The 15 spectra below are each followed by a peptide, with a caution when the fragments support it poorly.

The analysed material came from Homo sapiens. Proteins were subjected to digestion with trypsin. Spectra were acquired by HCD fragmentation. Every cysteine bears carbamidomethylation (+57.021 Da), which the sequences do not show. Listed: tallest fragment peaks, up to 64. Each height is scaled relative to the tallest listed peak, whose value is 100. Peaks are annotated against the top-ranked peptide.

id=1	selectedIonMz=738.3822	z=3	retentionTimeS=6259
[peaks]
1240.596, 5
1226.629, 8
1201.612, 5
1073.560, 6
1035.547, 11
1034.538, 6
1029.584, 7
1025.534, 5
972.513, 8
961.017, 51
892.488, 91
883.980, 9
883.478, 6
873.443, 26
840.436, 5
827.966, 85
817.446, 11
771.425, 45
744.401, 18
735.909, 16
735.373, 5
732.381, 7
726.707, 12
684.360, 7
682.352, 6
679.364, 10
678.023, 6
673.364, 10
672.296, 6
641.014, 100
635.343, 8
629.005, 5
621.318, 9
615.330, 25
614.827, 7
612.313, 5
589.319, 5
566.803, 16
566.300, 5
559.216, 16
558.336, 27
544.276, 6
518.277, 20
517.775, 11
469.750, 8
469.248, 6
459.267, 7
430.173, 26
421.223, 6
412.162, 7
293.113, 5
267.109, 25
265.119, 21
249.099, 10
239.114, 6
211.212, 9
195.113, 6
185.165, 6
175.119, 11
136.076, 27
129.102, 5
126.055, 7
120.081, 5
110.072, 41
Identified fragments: 175.119 y1 +R, 459.267 y4 +NGL, 558.336 y5 +V, 673.364 y6 +D, 744.401 y7 +A, 873.443 y8 +E, 972.513 y9 +V, 1073.560 y10 +T, 1201.612 y11 +Q, 679.364 y12^2 +R, 735.909 y13^2 +L, 771.425 y14^2 +A, 827.966 y15^2 +L, 892.488 y16^2 +E, 961.017 y17^2 +H, 641.014 y17^3, 1025.534 y18^2 +E, 293.113 b2 +YE, 430.173 b3 +H, 559.216 b4 +E, 672.296 b5 +L, 621.318 b10^2, 735.373 b12^2 +VE, 883.478 y16-18^2, 883.980 y16-17^2, 412.162 b3-18, 612.313 b10-18^2, 265.119 a2, 732.381 parent-18^3, 239.114 internal EH-28, 249.099 internal EH-18, 267.109 internal EH, 110.072 imm. H, 136.076 imm. Y
Peptide: YEHELALRQTVEADVNGLR
Match confidence: secure
Close rivals: none
Calculated monoisotopic mass: 2212.1236 Da
Intensity explained: 75%
Stretches of unproven order: N16-L18

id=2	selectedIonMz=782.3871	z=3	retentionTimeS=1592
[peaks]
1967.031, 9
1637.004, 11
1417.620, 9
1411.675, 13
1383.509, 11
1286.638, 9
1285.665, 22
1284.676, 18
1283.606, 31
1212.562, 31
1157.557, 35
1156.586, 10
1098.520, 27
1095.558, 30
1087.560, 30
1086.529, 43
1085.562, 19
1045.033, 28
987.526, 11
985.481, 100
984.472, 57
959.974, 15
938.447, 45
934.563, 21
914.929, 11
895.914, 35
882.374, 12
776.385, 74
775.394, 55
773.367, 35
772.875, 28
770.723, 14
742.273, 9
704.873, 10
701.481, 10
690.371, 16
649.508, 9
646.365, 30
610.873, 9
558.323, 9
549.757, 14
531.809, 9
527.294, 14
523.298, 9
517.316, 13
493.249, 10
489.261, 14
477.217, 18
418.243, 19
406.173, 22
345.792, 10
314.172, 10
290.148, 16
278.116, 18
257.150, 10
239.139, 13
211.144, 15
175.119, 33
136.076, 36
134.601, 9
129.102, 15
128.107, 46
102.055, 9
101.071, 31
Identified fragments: 175.119 y1 +R, 290.148 y2 +D, 418.243 y3 +K, 517.316 y4 +V, 646.365 y5 +E, 775.394 y6 +E, 938.447 y7 +Y, 549.757 y8^2 +C, 895.914 y14^2, 959.974 y15^2 +K, 257.150 b2 +(ac)-LT, 314.172 b3 +G, 531.809 b9^2, 914.929 b15^2, 1086.529 y18-18^2, 239.139 b2-18, 558.323 b10-18^2, 128.107 a1, 776.385 parent-18^3, 101.071 imm. Q, 102.055 imm. E, 136.076 imm. Y
Peptide: (ac)-LTGIKHELQANCYEEVKDR
Match confidence: secure
Close rivals: none
Calculated monoisotopic mass: 2344.1481 Da
Intensity explained: 41%
Stretches of unproven order: L1-T2, H6-Q9, A10-N11

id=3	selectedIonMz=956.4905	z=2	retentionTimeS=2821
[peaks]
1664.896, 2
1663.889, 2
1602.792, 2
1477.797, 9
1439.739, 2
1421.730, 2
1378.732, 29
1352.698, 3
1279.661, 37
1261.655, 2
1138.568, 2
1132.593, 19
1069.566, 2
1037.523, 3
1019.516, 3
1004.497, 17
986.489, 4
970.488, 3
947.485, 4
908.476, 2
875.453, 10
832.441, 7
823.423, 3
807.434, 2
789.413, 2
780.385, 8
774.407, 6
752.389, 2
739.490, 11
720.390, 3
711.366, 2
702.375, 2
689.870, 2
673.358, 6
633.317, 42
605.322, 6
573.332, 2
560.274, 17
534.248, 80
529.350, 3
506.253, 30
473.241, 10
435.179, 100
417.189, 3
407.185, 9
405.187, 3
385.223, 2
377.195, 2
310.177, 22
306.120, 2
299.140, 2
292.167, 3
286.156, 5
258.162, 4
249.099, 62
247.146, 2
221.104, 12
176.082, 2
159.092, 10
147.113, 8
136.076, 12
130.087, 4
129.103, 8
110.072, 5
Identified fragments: 147.113 y1 +K, 310.177 y2 +Y, 473.241 y3 +Y, 560.274 y4 +S, 673.358 y5 +L, 774.407 y6 +T, 875.453 y7 +T, 1004.497 y8 +E, 1132.593 y9 +K, 1279.661 y10 +F, 1378.732 y11 +V, 689.870 y11^2, 1477.797 y12 +V, 1663.889 y13 +W, 832.441 y13^2, 249.099 b2 +(pyro)-QH, 435.179 b3 +W, 534.248 b4 +V, 633.317 b5 +V, 780.385 b6 +F, 908.476 b7 +K, 1037.523 b8 +E, 1138.568 b9 +T, 1352.698 b11 +TL, 1439.739 b12 +S, 1602.792 b13 +Y, 129.103 y1-18, 130.087 y1-17, 292.167 y2-18, 986.489 y8-18, 1261.655 y10-18, 1019.516 b8-18, 1421.730 b12-18, 711.366 b12-18^2, 221.104 a2, 407.185 a3, 506.253 a4, 605.322 a5, 752.389 a6, 947.485 parent-18^2, 247.146 internal VF, 258.162 internal WV-28, 286.156 internal WV, 385.223 internal WVV, 110.072 imm. H, 136.076 imm. Y, 159.092 imm. W, 1664.896 y13 isotope
Peptide: (pyro)-QHWVVFKETTLSYYK
Match confidence: secure
Close rivals: none
Calculated monoisotopic mass: 1910.9567 Da
Intensity explained: 93%
Stretches of unproven order: Q1-H2

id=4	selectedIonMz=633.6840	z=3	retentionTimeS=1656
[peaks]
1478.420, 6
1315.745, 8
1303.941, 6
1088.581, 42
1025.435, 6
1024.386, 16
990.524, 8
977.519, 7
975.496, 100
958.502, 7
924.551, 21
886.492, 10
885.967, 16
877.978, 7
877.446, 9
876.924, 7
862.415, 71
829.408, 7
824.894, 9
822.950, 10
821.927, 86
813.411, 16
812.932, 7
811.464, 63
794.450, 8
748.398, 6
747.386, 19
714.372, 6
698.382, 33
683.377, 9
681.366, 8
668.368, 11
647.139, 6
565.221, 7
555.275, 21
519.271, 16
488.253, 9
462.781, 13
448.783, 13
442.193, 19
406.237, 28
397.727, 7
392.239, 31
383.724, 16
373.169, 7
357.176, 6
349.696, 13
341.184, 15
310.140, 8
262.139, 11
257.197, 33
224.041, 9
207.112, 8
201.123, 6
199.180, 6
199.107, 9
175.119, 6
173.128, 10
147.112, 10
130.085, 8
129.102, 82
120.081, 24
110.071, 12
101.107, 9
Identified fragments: 147.112 y1 +K, 262.139 y2 +D, 519.271 y4 +KE, 747.386 y6 +LD, 862.415 y7 +D, 975.496 y8 +I, 488.253 y8^2, 1088.581 y9 +I, 821.927 y14^2, 885.967 y15^2 +K, 257.197 b2 +KK, 129.102 b2^2, 698.382 b6, 349.696 b6^2, 811.464 b7 +I, 406.237 b7^2, 924.551 b8 +I, 462.781 b8^2, 130.085 y1-17, 373.169 y3-18, 714.372 y12-17^2, 812.932 y14-18^2, 813.411 y14-17^2, 341.184 b6-17^2, 397.727 b7-17^2, 101.107 a1, 199.107 internal PT, 357.176 internal ENI, 442.193 internal PTEN, 555.275 internal PTENI
Peptide: KKPTENIIIDLDKEDK
Match confidence: secure
Close rivals: none
Calculated monoisotopic mass: 1898.0361 Da
Intensity explained: 71%
Stretches of unproven order: P3-N6, L11-D12, K13-E14

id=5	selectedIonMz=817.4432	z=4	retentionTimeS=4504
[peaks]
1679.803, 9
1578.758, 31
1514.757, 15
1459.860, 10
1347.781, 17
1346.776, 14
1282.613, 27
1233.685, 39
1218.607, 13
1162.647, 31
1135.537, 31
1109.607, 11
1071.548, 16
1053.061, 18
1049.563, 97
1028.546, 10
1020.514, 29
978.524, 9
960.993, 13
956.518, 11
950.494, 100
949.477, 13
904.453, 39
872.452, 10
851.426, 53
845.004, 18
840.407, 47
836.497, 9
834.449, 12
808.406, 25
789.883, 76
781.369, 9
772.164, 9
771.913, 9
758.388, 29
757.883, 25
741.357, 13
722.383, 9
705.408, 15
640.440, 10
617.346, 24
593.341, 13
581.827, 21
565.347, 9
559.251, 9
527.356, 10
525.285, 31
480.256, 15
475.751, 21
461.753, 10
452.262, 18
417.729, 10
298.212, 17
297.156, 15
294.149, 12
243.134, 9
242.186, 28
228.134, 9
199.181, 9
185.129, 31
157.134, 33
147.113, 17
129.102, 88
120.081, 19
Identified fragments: 147.113 y1 +K, 294.149 y2 +M(ox), 705.408 y6, 834.449 y7 +E, 417.729 y7^2, 949.477 y8 +D, 1020.514 y9 +A, 1135.537 y10 +D, 1282.613 y11 +F, 741.357 y13^2 +AQ, 1578.758 y14 +P, 789.883 y14^2, 1679.803 y15 +T, 840.407 y15^2, 904.453 y16^2 +K, 960.993 y17^2 +L, 1053.061 y19^2 +AL, 1109.607 y20^2 +L, 185.129 b2 +AL, 480.256 b5 +TGH, 593.341 b6 +L, 722.383 b7 +E, 851.426 b8 +E, 950.494 b9 +V, 475.751 b9^2, 1049.563 b10 +V, 525.285 b10^2, 1162.647 b11 +L, 581.827 b11^2, 1233.685 b12 +A, 617.346 b12^2, 1346.776 b13 +L, 1459.860 b14 +L, 845.004 b16^2 +KT, 129.102 y1-18, 956.518 y9-64, 1071.548 y10-64, 1218.607 y11-64, 1514.757 y14-64, 757.883 y14-64^2, 781.369 y14-17^2, 808.406 y15-64^2, 872.452 y16-64^2, 157.134 a2, 452.262 a5, 565.347 a6, 242.186 internal LK, 243.134 internal LE, 297.156 internal PAQ, 298.212 internal LAL, 559.251 internal PAQFD, 120.081 imm. F, 758.388 y14-64^2 isotope, 1347.781 b13 isotope
Peptide: ALTGHLEEVVLALLKTPAQFDADELRAAM(ox)K
Match confidence: secure
Close rivals: none
Calculated monoisotopic mass: 3265.7380 Da
Intensity explained: 94%
Stretches of unproven order: A1-L2, T3-H5, A18-Q19, L25-A28

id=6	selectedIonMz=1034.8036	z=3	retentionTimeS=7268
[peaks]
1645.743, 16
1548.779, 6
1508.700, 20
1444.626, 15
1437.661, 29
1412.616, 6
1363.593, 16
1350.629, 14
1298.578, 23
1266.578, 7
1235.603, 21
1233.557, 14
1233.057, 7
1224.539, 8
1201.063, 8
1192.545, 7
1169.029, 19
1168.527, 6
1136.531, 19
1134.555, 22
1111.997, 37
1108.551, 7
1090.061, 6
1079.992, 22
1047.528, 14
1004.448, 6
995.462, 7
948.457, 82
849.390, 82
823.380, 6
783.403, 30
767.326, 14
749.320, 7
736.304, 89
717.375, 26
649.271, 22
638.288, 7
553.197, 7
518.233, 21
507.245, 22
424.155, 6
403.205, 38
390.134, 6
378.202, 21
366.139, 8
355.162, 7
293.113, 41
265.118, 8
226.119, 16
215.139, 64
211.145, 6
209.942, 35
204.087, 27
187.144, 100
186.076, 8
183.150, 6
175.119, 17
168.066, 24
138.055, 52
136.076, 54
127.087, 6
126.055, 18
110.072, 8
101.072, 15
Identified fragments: 175.119 y1 +R, 403.205 y3 +NN, 518.233 y4 +D, 649.271 y5 +M, 736.304 y6 +S, 849.390 y7 +L, 948.457 y8 +V, 1047.528 y9 +V, 1134.555 y10 +S, 1235.603 y11 +T, 1350.629 y12 +D, 1437.661 y13 +S, 1508.700 y14 +A, 1645.743 y15 +H, 823.380 y15^2, 1004.448 y18^2 +M(ox)QS, 1111.997 y20^2 +SQ, 1168.527 y21^2 +L, 1233.057 y22^2 +E, 1298.578 y23^2 +M, 1444.626 y25^2 +YE, 215.139 b2 +TL, 378.202 b3 +Y, 507.245 b4 +E, 638.288 b5 +M, 767.326 b6 +E, 1079.992 y20-64^2, 1136.531 y21-64^2, 1201.063 y22-64^2, 1266.578 y23-64^2, 749.320 b6-18, 1224.539 b10-18, 187.144 a2, 265.118 internal YE-28, 293.113 internal YE, 390.134 internal EME, 424.155 internal YEM, 553.197 internal YEME, 101.072 imm. Q, 110.072 imm. H, 136.076 imm. Y, 1233.557 y22^2 isotope
Peptide: TLYEMELSQM(ox)QSHASDTSVVLSMDNNR
Match confidence: secure
Close rivals: none
Calculated monoisotopic mass: 3101.3740 Da
Intensity explained: 75%
Stretches of unproven order: T1-L2, S8-Q9, M10-S12

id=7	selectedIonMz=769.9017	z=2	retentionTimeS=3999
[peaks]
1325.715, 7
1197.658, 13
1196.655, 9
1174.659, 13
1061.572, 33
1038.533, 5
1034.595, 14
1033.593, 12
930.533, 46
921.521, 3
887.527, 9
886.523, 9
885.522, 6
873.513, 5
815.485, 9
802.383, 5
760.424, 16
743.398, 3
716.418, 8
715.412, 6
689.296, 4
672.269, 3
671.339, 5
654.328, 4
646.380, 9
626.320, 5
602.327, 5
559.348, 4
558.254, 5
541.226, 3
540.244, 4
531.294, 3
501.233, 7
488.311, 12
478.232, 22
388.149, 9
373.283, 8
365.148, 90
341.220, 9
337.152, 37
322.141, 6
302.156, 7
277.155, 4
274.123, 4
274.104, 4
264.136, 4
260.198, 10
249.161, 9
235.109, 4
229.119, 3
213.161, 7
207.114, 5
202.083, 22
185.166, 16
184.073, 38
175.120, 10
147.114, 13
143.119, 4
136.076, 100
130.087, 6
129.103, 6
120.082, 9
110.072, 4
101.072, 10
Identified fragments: 147.114 y1 +K, 260.198 y2 +L, 373.283 y3 +L, 488.311 y4 +D, 559.348 y5 +A, 646.380 y6 +S, 760.424 y7 +N, 873.513 y8 +L, 930.533 y9 +G, 1061.572 y10 +M, 531.294 y10^2, 1174.659 y11 +L, 202.083 b2 +(carb)-SA, 365.148 b3 +Y, 478.232 b4 +L, 129.103 y1-18, 130.087 y1-17, 743.398 y7-17, 184.073 b2-18, 337.152 a3, 207.114 internal AY-28, 229.119 internal DL, 235.109 internal AY, 249.161 internal YL-28, 274.104 internal SAD, 277.155 internal YL, 302.156 internal LMG, 388.149 internal NSAD, 136.076 imm. Y
Peptide: (carb)-SAYLMGLNSADLLK
Match confidence: secure
Close rivals: none
Calculated monoisotopic mass: 1537.7810 Da
Intensity explained: 69%
Stretches of unproven order: S1-A2

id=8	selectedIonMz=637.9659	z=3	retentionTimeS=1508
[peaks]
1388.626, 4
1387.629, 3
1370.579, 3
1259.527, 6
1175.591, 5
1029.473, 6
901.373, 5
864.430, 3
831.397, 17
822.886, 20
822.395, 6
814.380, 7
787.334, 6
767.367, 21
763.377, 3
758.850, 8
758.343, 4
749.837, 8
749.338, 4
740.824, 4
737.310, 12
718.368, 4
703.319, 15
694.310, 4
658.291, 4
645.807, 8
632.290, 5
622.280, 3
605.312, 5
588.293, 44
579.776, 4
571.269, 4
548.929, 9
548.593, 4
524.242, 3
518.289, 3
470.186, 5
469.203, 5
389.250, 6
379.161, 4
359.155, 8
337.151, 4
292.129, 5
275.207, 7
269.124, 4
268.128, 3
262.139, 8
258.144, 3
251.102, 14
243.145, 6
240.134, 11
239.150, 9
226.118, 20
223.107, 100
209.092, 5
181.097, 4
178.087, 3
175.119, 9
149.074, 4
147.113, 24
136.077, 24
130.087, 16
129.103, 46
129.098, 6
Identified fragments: 147.113 y1 +K, 275.207 y2 +K, 389.250 y3 +N, 518.289 y4 +E, 718.368 y6 +AE, 588.293 y9^2 +WRD, 645.807 y10^2 +D, 703.319 y11^2 +N(deam), 767.367 y12^2 +K, 831.397 y13^2 +Q, 251.102 b2 +SY, 379.161 b3 +Q, 622.280 b5 +KN(deam), 737.310 b6 +D, 129.103 y1-18, 130.087 y1-17, 579.776 y9-17^2, 1387.629 y11-18, 694.310 y11-18^2, 758.850 y12-17^2, 822.395 y13-18^2, 822.886 y13-17^2, 223.107 a2, 632.290 parent-17^3, 243.145 internal NK, 292.129 internal YQ, 359.155 internal KN(deam)D, 136.077 imm. Y, 1388.626 y11-18 isotope
Peptide: SYQKN(deam)DWRDAEENKK
Match confidence: secure
Close rivals: none
Calculated monoisotopic mass: 1910.8759 Da
Intensity explained: 69%
Stretches of unproven order: S1-Y2, W7-D9, A10-E11

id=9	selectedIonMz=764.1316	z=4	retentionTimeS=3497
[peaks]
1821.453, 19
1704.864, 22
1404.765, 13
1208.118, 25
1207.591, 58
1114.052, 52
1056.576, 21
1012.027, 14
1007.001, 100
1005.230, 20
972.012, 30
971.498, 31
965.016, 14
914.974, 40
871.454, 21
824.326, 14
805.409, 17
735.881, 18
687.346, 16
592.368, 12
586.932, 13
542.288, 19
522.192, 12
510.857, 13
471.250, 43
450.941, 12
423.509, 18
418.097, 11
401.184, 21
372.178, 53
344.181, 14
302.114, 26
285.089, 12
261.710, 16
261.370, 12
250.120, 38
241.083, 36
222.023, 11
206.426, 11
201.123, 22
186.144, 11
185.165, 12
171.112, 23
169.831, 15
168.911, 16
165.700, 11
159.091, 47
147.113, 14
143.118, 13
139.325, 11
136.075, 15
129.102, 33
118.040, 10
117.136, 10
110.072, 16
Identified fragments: 147.113 y1 +K, 687.346 y7, 344.181 y7^2, 735.881 y13^2, 971.498 y18^2, 1007.001 y19^2 +A, 1114.052 y21^2 +DV, 372.178 b3 +(ac)-TDL, 471.250 b4 +V, 542.288 b5 +A, 129.102 y1-18, 805.409 y15-17^2, 241.083 b2-18, 401.184 internal VWD, 110.072 imm. H, 159.091 imm. W
Peptide: (ac)-TDLVAVWDVALSDGVHKIEFEHGTTSGK
Match confidence: probable
Close rivals: none
Calculated monoisotopic mass: 3052.5142 Da
Intensity explained: 43%
Stretches of unproven order: T1-L3, V6-W7, D8-V9, L11-V15, H16-E21, H22-G27

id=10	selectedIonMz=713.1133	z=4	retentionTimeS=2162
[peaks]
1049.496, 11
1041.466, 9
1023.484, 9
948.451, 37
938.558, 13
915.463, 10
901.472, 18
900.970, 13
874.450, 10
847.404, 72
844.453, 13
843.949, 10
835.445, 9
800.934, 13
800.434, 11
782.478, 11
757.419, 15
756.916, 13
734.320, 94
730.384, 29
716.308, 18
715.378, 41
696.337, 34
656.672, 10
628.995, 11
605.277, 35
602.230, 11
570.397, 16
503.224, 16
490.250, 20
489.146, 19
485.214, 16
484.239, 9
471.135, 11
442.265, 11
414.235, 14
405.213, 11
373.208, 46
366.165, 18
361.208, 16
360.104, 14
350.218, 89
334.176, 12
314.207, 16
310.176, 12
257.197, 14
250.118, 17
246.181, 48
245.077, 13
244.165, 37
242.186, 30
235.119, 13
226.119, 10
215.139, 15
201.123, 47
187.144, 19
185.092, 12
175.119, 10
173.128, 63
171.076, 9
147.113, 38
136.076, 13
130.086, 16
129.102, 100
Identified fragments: 147.113 y1 +K, 246.181 y2 +V, 361.208 y3 +D, 490.250 y4 +E, 605.277 y5 +D, 734.320 y6 +E, 847.404 y7 +I, 948.451 y8 +T, 1049.496 y9 +T, 201.123 b2 +SL, 314.207 b3 +L, 570.397 b5 +KK, 782.478 b7 +PD, 938.558 b9 +GV, 756.916 b14^2, 800.434 b15^2 +S, 843.949 b16^2 +S, 900.970 b17^2 +N, 129.102 y1-18, 130.086 y1-17, 716.308 y6-18, 173.128 a2, 187.144 internal TI-28, 215.139 internal TI, 242.186 internal LK, 245.077 internal ED, 257.197 internal KK, 360.104 internal DED, 414.235 internal GVKE, 489.146 internal EDED, 757.419 b14^2 isotope, 800.934 b15^2 isotope, 844.453 b16^2 isotope, 901.472 b17^2 isotope
Peptide: SLLKKPDGVKESTESSNTTIEDEDVK
Match confidence: secure
Close rivals: none
Calculated monoisotopic mass: 2848.4189 Da
Intensity explained: 62%
Stretches of unproven order: S1-L2, P6-D7, G8-V9, K10-E14

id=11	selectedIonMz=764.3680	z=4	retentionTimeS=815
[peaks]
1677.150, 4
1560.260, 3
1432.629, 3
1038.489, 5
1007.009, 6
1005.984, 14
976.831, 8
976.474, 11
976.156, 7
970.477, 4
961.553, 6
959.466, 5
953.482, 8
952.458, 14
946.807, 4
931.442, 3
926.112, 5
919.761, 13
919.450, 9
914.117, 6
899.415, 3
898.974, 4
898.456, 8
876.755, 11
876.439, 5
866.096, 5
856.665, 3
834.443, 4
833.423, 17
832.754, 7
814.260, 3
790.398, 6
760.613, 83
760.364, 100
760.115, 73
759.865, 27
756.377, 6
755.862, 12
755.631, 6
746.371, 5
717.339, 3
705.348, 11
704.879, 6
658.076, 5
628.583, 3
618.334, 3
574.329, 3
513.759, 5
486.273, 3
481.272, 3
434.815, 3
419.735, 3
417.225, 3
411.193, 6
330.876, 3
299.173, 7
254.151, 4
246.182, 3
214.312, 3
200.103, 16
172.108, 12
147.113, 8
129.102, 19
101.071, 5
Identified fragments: 147.113 y1 +K, 246.182 y2 +V, 705.348 y6, 833.423 y7 +K, 417.225 y7^2, 961.553 y8 +K, 481.272 y8^2, 574.329 y10^2 +SV, 704.879 y13^2 +SSS, 1005.984 y18^2, 832.754 y22^3, 876.439 y23^3 +M, 919.450 y24^3 +E, 952.458 y25^3 +V, 976.156 y26^3 +A, 200.103 b2 +QA, 299.173 b3 +V, 129.102 y1-18, 411.193 b4-17, 899.415 b8-17, 513.759 b9-18^2, 1038.489 b19-18^2, 101.071 a1, 172.108 a2, 759.865 parent-18^4, 760.115 parent-17^4, 486.273 internal KNDK, 760.364 parent-17^4 isotope, 760.613 parent-17^4 2nd isotope
Peptide: QAVEMKNDKSEEEQSSSSVKKDETNVK
Match confidence: probable
Close rivals: none
Calculated monoisotopic mass: 3053.4459 Da
Intensity explained: 72%
Stretches of unproven order: K6-K9, S10-Q14, S18-V19, D22-N25

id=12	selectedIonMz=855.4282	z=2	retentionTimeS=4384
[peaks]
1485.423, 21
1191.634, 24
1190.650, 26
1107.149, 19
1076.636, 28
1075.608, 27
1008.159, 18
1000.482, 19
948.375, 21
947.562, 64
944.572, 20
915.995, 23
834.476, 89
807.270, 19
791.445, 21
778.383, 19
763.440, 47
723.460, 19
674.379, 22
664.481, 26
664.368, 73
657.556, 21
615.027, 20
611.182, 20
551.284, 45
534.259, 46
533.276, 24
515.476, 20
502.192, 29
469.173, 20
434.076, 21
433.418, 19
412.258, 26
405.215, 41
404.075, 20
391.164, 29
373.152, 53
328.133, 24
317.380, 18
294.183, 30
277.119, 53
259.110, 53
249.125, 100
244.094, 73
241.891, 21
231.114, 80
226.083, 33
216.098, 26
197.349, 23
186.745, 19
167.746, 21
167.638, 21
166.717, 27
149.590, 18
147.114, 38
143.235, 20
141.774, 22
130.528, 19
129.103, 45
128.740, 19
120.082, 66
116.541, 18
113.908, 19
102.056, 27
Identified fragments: 147.114 y1 +K, 294.183 y2 +F, 551.284 y4 +QQ(deam), 664.368 y5 +L, 763.440 y6 +V, 834.476 y7 +A, 947.562 y8 +L, 1190.650 y11 +DGA, 277.119 b2 +EF, 391.164 b3 +N, 129.103 y1-18, 405.215 y3-18, 533.276 y4-18, 534.259 y4-17, 259.110 b2-18, 373.152 b3-18, 502.192 b4-18, 102.056 a1, 249.125 a2, 216.098 internal NE-28, 226.083 internal NE-18, 244.094 internal NE, 412.258 internal AVLQ, 120.082 imm. F
Peptide: EFNEDGALAVLQQ(deam)FK
Match confidence: favoured
Close rivals: EFNEDGALAVLQ(deam)QFK - outside chance
The site of the modification is ambiguous.

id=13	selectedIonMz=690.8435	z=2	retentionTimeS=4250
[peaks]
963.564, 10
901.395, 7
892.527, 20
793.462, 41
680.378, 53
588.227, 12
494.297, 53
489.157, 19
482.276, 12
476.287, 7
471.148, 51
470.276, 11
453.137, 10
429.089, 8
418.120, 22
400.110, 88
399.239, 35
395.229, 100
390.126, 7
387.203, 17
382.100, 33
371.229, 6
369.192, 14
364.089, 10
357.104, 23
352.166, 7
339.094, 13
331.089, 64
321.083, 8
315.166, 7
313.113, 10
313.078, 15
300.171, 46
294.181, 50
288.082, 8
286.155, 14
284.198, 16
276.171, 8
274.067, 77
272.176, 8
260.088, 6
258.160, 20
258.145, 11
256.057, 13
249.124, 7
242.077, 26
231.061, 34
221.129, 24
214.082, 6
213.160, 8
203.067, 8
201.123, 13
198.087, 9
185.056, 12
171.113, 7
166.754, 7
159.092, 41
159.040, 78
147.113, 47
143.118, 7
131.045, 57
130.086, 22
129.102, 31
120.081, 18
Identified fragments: 147.113 y1 +K, 294.181 y2 +F, 395.229 y3 +T, 494.297 y4 +V, 680.378 y5 +W, 793.462 y6 +I, 892.527 y7 +V, 963.564 y8 +A, 159.040 b1 +(carb)-D, 274.067 b2 +D, 331.089 b3 +G, 418.120 b4 +S, 489.157 b5 +A, 588.227 b6 +V, 129.102 y1-18, 130.086 y1-17, 276.171 y2-18, 476.287 y4-18, 256.057 b2-18, 313.078 b3-18, 400.110 b4-18, 471.148 b5-18, 131.045 a1, 390.126 a4, 143.118 internal AV-28, 171.113 internal AV, 201.123 internal VT, 213.160 internal VI, 221.129 internal TF-28, 242.077 internal DGS-18, 249.124 internal TF, 258.145 internal SAV, 258.160 internal WV-28, 260.088 internal DGS, 272.176 internal IW-28, 284.198 internal AVI, 286.155 internal WV, 300.171 internal IW, 315.166 internal GSAV, 369.192 internal WVT-18, 371.229 internal SAVI, 387.203 internal WVT, 399.239 internal VIW, 470.276 internal AVIW, 120.081 imm. F, 159.092 imm. W
Peptide: (carb)-DDGSAVIWVTFK
Match confidence: secure
Close rivals: none
Calculated monoisotopic mass: 1379.6721 Da
Intensity explained: 85%
Stretches of unproven order: none

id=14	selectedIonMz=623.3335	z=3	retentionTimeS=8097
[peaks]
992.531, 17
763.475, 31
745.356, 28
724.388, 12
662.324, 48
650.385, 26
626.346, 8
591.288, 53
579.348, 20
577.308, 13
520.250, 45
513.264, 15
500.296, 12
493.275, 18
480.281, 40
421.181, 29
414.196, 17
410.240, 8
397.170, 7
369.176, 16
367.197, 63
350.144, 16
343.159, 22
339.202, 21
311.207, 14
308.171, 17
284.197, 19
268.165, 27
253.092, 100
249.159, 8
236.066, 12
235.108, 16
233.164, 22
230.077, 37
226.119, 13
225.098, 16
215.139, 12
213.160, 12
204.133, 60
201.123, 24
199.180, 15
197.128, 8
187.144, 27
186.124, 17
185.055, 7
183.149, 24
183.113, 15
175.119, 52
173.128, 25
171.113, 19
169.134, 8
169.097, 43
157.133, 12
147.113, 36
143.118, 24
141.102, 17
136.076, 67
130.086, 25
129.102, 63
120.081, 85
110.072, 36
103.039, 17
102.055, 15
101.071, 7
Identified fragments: 147.113 y1 +K, 204.133 y2 +G, 367.197 y3 +Y, 480.281 y4 +L, 579.348 y5 +V, 650.385 y6 +A, 763.475 y7 +L, 992.531 y9 +N(deam)N, 253.092 b2 +DH, 350.144 b3 +P, 421.181 b4 +A, 520.250 b5 +V, 591.288 b6 +A, 662.324 b7 +A, 129.102 y1-18, 130.086 y1-17, 186.124 y2-18, 745.356 b8-18, 225.098 a2, 141.102 internal PA-28, 143.118 internal AV-28, 169.097 internal PA, 171.113 internal AV, 187.144 internal TL-28, 197.128 internal TL-18, 213.160 internal VL, 215.139 internal TL, 230.077 internal N(deam)N, 268.165 internal PAV, 284.197 internal LAV, 339.202 internal PAVA, 343.159 internal LN(deam)N, 410.240 internal PAVAA, 414.196 internal N(deam)NLA, 110.072 imm. H, 136.076 imm. Y
Peptide: DHPAVAATLN(deam)NLAVLYGK
Match confidence: uncertain
Close rivals: DHPAVAATLNN(deam)LAVLYGK - uncertain
The site of the modification is ambiguous.

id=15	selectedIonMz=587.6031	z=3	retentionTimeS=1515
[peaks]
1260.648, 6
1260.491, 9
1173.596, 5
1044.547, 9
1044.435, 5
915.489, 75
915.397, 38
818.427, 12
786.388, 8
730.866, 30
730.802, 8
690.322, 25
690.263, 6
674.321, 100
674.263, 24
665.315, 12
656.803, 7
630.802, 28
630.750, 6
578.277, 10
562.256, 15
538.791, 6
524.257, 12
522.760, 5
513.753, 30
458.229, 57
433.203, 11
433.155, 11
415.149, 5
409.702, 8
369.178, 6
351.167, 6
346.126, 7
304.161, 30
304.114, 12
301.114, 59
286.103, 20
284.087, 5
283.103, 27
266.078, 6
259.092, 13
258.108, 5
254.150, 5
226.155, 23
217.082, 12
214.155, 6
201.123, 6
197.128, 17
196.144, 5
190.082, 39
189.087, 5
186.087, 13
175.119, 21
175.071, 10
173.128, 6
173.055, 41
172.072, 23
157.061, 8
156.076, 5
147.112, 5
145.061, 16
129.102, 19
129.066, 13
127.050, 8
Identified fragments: 175.119 y1 +R, 304.161 y2 +E, 433.203 y3 +E, 409.702 y6^2 +KQE, 458.229 y7^2 +P, 173.055 b2 +N(deam)G, 301.114 b3 +Q, 283.103 b3-18, 284.087 b3-17, 145.061 a2, 286.103 internal SSE-18, 304.114 internal SSE, 346.126 internal SEE, 433.155 internal SSEE
Peptide: N(deam)GQISSEEPKQEEER
Match confidence: probable
Close rivals: NGQ(deam)ISSEEPKQEEER - outside chance
The site of the modification is ambiguous.
Calculated monoisotopic mass: 1759.7861 Da
Intensity explained: 30%
Stretches of unproven order: N1-G2, I4-E8, K10-E12